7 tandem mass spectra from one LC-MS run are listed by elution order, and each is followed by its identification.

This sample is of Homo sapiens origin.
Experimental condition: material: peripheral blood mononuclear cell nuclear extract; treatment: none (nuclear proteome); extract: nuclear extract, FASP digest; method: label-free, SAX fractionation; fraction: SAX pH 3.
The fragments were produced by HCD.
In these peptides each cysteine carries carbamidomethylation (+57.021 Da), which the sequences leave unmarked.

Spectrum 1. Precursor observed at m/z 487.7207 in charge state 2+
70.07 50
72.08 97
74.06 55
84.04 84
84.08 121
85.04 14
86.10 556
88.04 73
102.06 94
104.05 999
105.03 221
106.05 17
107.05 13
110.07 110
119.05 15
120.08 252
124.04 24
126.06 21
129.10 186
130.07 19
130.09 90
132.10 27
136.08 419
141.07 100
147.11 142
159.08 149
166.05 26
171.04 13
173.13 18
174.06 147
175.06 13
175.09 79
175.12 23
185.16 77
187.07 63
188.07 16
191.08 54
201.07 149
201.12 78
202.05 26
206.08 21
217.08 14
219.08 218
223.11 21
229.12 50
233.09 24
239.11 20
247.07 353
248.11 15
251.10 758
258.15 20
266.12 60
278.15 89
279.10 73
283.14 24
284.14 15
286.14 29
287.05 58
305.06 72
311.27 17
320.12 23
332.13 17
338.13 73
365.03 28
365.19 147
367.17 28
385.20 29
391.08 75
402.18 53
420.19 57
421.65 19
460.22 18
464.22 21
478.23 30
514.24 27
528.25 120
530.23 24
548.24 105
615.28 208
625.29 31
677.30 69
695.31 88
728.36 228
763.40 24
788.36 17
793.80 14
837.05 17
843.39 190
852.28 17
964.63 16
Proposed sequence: MDLSYSMK
Assignment confidence: very strong
Monoisotopic mass: 973.4249 Da; Cleavages seen: 7 of 7
Fragment matches: 84.08 immonium K-17, 86.10 immonium L/I, 88.04 immonium D, 104.05 immonium M, 129.10 y1-18, 130.09 y1-17, 136.08 immonium Y, 147.11 y1, 173.13 internal LS-28, 201.12 internal LS, 219.08 a2, 223.11 internal SY-28, 229.12 internal DL, 233.09 internal SY-18, 247.07 b2, 251.10 internal SY, 278.15 y2, 320.12 internal SYS-18, 338.13 internal SYS, 365.19 y3, 528.25 y4, 615.28 y5, 728.36 y6, 843.39 y7

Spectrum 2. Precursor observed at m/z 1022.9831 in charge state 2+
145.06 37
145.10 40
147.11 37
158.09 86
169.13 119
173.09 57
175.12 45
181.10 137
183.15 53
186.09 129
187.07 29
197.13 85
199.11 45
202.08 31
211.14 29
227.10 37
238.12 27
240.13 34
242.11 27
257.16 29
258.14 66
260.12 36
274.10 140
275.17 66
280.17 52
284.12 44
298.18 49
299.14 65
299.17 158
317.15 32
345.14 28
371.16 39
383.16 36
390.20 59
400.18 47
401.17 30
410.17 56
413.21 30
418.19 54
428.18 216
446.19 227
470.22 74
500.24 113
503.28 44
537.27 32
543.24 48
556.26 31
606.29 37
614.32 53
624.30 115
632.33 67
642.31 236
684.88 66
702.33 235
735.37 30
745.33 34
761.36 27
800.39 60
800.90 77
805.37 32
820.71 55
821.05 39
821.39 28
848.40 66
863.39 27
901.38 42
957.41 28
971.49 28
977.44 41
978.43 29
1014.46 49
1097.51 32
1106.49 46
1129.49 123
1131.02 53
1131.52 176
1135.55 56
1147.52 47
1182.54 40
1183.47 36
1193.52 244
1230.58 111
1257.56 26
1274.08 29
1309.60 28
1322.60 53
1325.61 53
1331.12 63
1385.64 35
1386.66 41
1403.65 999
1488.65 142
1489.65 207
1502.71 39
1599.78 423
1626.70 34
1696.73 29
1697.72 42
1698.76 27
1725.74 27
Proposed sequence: TASGEPVPISEESEELDQK
Assignment confidence: very strong
Monoisotopic mass: 2043.9484 Da; Cleavages seen: 16 of 18; Organism: Homo sapiens
Fragment matches: 145.06 internal SG, 145.10 a2, 147.11 y1, 169.13 internal PV-28, 173.09 b2, 183.15 internal PI-28, 187.07 internal GE, 197.13 internal PV, 199.11 internal EP-28, 211.14 internal PI, 227.10 internal EP, 242.11 b3-18, 257.16 y2-18, 258.14 y2-17, 260.12 b3, 274.10 internal SGE, 275.17 y2, 280.17 internal PIS-18, 284.12 internal GEP, 298.18 internal PIS, 299.14 b4-18, 317.15 b4, 345.14 internal ASGE, 371.16 internal SGEP, 390.20 y3, 418.19 a5, 428.18 b5-18, 446.19 b5, 503.28 y4, 543.24 b6, 556.26 internal PISEE, 614.32 y5-18, 624.30 b7-18, 632.33 y5, 642.31 b7, 702.33 y12^2+, 761.36 y6, 800.39 y14^2+, 800.90 y14^2+ isotope, 848.40 y7, 977.44 y8, 1014.46 parent-17^2+, 1106.49 y9, 1193.52 y10, 1385.64 y12-18, 1403.65 y12, 1502.71 y13, 1599.78 y14

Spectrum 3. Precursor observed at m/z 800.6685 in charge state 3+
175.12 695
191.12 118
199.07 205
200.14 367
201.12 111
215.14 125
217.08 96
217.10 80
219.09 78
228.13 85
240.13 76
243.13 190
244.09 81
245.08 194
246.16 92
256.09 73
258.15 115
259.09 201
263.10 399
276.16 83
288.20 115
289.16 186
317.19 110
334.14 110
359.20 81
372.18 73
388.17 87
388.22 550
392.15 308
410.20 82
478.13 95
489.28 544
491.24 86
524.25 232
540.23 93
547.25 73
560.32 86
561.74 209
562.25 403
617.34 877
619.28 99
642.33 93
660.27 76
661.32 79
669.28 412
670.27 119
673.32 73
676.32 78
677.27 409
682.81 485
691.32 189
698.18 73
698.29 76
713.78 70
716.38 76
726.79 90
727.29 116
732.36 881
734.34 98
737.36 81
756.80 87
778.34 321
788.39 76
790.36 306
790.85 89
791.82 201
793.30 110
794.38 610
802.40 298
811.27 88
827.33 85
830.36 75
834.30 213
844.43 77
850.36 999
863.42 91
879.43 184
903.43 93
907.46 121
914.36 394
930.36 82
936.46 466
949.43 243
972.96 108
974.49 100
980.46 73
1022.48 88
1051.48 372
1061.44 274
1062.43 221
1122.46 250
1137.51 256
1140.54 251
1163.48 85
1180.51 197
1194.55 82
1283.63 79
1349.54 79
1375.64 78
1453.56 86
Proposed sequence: NICSDDELGSEEDGFDGATAAAR
Assignment confidence: very strong
Monoisotopic mass: 2398.9819 Da; Cleavages seen: 14 of 22; Organism: Homo sapiens
Fragment matches: 175.12 y1, 200.14 a2, 228.13 b2, 240.13 internal LGS-18, 244.09 internal DGA, 246.16 y2, 258.15 internal LGS, 317.19 y3, 388.17 b3, 478.13 internal CSDD, 489.28 y5, 560.32 y6, 617.34 y7, 732.36 y8, 834.30 b7, 879.43 y9, 930.36 b8-17, 936.46 y10, 1051.48 y11, 1163.48 y12-17, 1180.51 y12, 1349.54 b12

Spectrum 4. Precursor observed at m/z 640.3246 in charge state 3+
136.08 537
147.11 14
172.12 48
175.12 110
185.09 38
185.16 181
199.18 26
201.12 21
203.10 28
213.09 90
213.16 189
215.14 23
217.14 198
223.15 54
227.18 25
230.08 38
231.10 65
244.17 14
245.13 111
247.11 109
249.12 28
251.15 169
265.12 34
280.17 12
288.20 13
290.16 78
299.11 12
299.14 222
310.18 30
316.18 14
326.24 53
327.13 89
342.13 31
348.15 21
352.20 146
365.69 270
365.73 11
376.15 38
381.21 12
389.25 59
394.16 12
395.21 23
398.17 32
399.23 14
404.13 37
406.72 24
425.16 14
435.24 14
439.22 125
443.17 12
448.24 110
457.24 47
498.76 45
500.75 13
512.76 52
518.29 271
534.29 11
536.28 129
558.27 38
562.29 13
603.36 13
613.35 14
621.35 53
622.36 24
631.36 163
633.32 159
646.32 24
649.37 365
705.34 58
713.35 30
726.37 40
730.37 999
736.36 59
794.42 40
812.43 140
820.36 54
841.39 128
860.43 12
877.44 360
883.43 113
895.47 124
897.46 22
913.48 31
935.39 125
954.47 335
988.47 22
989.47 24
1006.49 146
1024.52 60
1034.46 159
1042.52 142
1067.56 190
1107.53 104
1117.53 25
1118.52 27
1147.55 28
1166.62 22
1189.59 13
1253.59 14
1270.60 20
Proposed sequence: HLTPSIYTEFPDETLR
Assignment confidence: very strong
Monoisotopic mass: 1917.9472 Da; Cleavages seen: 13 of 15; Organism: Homo sapiens
Fragment matches: 136.08 immonium Y, 175.12 y1, 185.09 internal PS, 201.12 internal SI, 203.10 internal TE-28, 213.09 internal PD, 215.14 internal LT, 223.15 a2, 231.10 internal TE, 247.11 internal YT-18, 251.15 b2, 265.12 internal YT, 288.20 y2, 316.18 b6-18^2+, 342.13 internal PDE, 352.20 b3, 365.69 y6^2+, 376.15 internal YTE-18, 389.25 y3, 394.16 internal YTE, 399.23 internal LTPS, 406.72 b7^2+, 439.22 y7^2+, 443.17 internal PDET, 448.24 b8-18^2+, 457.24 b8^2+, 512.76 b9-18^2+, 518.29 y4, 536.28 b5, 562.29 internal PSIYT, 631.36 b6-18, 633.32 y5, 649.37 b6, 713.35 y6-17, 730.37 y6, 794.42 b7-18, 812.43 b7, 877.44 y7, 895.47 b8-18, 913.48 b8, 988.47 y8-18, 989.47 y8-18 isotope, 1006.49 y8, 1024.52 b9-18, 1042.52 b9, 1107.53 y9, 1189.59 b10, 1270.60 y10

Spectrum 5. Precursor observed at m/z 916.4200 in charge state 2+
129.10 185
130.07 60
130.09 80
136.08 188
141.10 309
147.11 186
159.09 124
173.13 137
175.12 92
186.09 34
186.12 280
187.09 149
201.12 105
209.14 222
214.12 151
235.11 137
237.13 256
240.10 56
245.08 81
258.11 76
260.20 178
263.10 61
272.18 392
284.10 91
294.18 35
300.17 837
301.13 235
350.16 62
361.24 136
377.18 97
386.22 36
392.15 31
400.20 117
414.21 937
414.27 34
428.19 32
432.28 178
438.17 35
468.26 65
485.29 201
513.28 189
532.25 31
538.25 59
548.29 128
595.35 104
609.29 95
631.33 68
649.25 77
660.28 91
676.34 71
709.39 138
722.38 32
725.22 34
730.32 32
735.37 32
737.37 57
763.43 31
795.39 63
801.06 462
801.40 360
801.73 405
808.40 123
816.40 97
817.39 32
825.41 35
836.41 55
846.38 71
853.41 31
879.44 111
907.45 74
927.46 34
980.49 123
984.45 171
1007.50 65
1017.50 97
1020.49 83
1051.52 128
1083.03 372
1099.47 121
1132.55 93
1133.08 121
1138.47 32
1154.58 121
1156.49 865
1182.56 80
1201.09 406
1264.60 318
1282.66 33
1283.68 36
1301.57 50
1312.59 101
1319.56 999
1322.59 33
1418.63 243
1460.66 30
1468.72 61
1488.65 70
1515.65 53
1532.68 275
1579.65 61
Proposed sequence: LWNVYGDCDNYATLK
Assignment confidence: very strong
Monoisotopic mass: 1830.8247 Da; Cleavages seen: 12 of 14; Organism: Homo sapiens
Fragment matches: 129.10 y1-18, 130.09 y1-17, 136.08 immonium Y, 147.11 y1, 159.09 immonium W, 186.12 internal NV-28, 214.12 internal NV, 235.11 internal YA, 260.20 y2, 272.18 a2, 300.17 b2, 301.13 internal WN, 361.24 y3, 377.18 internal NVY, 386.22 a3, 400.20 internal WNV, 414.21 b3, 414.27 y4-18, 432.28 y4, 485.29 a4, 513.28 b4, 595.35 y5, 660.28 y11^2+, 676.34 b5, 709.39 y6, 984.45 y8, 1099.47 y9, 1138.47 y10-18, 1156.49 y10, 1319.56 y11, 1418.63 y12, 1515.65 y13-17, 1532.68 y13

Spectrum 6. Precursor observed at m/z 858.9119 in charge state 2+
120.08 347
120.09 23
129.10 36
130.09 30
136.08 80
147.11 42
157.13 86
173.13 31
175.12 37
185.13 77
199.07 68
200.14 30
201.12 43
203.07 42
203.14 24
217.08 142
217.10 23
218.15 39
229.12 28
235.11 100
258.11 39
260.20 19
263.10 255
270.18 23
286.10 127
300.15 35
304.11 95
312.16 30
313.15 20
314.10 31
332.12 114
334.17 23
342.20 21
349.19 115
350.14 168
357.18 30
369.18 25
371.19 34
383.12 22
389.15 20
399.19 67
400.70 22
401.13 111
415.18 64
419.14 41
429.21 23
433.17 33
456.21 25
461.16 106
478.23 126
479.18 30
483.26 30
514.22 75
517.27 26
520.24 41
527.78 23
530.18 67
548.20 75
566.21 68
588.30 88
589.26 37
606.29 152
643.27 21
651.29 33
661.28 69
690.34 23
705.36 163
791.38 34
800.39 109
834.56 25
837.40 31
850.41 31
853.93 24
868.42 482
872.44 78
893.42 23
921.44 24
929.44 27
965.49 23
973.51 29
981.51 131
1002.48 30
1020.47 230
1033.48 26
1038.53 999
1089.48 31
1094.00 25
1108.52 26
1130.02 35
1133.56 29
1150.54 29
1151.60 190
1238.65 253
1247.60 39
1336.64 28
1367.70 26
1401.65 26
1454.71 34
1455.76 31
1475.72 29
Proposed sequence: FDSESIGIYVQEMAK
Assignment confidence: very strong
Monoisotopic mass: 1715.8076 Da; Cleavages seen: 13 of 14
Fragment matches: 120.08 immonium F, 129.10 y1-18, 130.09 y1-17, 136.08 immonium Y, 147.11 y1, 199.07 internal SE-18, 200.14 y2-18, 201.12 y2-17, 203.07 internal DS, 217.08 internal SE, 218.15 y2, 235.11 a2, 258.11 internal QE, 263.10 b2, 286.10 internal SES-18, 304.11 internal SES, 332.12 b3-18, 334.17 internal GIY, 349.19 y3, 350.14 b3, 357.18 internal VQE, 389.15 internal QEM, 461.16 b4-18, 478.23 y4, 479.18 b4, 520.24 internal YVQE, 548.20 b5-18, 566.21 b5, 589.26 y5-17, 606.29 y5, 661.28 b6-18, 705.36 y6, 868.42 y7, 981.51 y8, 1038.53 y9, 1151.60 y10, 1238.65 y11, 1367.70 y12, 1454.71 y13

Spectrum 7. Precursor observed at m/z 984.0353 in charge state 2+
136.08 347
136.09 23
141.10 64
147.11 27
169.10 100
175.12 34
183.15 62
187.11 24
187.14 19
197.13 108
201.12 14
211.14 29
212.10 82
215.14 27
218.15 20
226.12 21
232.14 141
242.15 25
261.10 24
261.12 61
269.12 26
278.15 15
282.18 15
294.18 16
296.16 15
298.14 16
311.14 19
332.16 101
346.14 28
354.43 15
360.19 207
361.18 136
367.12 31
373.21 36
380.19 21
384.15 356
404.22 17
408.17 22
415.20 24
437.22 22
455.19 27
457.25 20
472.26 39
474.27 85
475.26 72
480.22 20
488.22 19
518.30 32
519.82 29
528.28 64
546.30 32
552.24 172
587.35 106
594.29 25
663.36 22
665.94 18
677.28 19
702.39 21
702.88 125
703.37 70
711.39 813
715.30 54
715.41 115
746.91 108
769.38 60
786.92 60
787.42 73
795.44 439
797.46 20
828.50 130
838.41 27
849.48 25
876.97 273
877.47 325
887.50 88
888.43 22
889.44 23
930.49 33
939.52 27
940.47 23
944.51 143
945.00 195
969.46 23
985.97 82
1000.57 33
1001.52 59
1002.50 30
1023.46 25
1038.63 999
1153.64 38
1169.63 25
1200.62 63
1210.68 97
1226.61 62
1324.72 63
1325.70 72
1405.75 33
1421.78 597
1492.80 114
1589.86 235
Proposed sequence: LTYPAPNGDPILQLLEGR
Assignment confidence: very strong
Monoisotopic mass: 1966.0524 Da; Cleavages seen: 14 of 17; Organism: Homo sapiens
Fragment matches: 136.08 immonium Y, 141.10 internal PA-28, 169.10 internal PA, 175.12 y1, 183.15 internal PI-28, 187.14 a2, 197.13 b2-18, 211.14 internal PI, 212.10 internal PN, 215.14 b2, 232.14 y2, 242.15 internal LQ, 261.12 internal YP, 269.12 internal PNG, 332.16 internal YPA, 360.19 b3-18, 361.18 y3, 380.19 internal PAPN, 384.15 internal PNGD, 437.22 internal PAPNG, 457.25 b4-18, 474.27 y4, 475.26 b4, 518.30 a5, 519.82 y9^2+, 528.28 b5-18, 546.30 b5, 552.24 internal PAPNGD, 587.35 y5, 702.39 y13-18^2+, 702.88 y13-17^2+, 711.39 y13^2+, 715.41 y6, 746.91 y14^2+, 786.92 y15-17^2+, 787.42 y15-17^2+ isotope, 795.44 y15^2+, 828.50 y7, 876.97 y16^2+, 877.47 y16^2+ isotope, 1038.63 y9, 1210.68 y11, 1324.72 y12, 1421.78 y13, 1492.80 y14, 1589.86 y15